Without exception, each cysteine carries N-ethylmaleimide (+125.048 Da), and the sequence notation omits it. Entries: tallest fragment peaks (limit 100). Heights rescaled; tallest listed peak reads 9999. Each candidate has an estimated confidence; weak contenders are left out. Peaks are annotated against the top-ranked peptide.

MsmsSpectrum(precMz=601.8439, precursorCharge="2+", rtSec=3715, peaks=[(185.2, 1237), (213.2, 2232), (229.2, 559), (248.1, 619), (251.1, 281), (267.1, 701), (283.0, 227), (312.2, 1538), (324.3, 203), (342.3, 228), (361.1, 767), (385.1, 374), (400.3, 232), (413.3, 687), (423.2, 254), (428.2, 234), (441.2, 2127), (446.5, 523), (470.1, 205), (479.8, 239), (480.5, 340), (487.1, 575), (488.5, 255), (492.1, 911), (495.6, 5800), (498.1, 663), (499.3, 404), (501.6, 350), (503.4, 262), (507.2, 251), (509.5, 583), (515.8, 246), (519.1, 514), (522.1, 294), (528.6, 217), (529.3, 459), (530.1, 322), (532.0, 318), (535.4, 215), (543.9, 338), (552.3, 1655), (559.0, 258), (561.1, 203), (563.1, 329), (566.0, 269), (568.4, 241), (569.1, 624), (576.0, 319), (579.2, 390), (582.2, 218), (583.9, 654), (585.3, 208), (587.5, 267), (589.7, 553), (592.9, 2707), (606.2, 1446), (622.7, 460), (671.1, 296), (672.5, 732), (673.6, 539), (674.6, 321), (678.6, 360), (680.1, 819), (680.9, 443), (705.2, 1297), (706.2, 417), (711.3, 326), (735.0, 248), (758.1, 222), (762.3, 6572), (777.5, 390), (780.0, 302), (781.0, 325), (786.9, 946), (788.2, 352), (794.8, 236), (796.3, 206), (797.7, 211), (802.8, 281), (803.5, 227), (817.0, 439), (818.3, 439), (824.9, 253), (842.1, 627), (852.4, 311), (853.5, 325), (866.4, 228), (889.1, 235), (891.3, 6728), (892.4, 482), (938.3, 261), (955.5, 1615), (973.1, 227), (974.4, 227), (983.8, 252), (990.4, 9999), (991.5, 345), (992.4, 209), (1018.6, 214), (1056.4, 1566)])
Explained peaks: 213.2 -> b(2), 248.1 -> y(2), 312.2 -> b(3), 361.1 -> y(3), 423.2 -> b(4)-H2O, 441.2 -> b(4), 492.1 -> y(4), 495.6 -> y(9)(2+), 498.1 -> b(5), 552.3 -> y(10)(2+), 579.2 -> b(6)-H2O, 592.9 -> prec-H2O(2+), 606.2 -> y(5), 705.2 -> y(6), 706.2 -> y(6) iso1, 711.3 -> b(7), 762.3 -> y(7), 891.3 -> y(8), 892.4 -> y(8) iso1, 955.5 -> b(9), 990.4 -> y(9), 991.5 -> y(9) iso1, 1056.4 -> b(10)
First choice: VLVEGVNMLTK
Conf.: confident, 99%
Other possibilities: -
Modified residues: none
Theoretical neutral mass: 1201.6740 Da
Bonds covered: 10 of 10
Neutral mass: 1201.673 Da
Residues the ladder does not order: none

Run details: The protease here was trypsin. Acquisition: CID on Orbitrap Fusion Lumos. The fragment scans are low resolution (about ±0.5 m/z).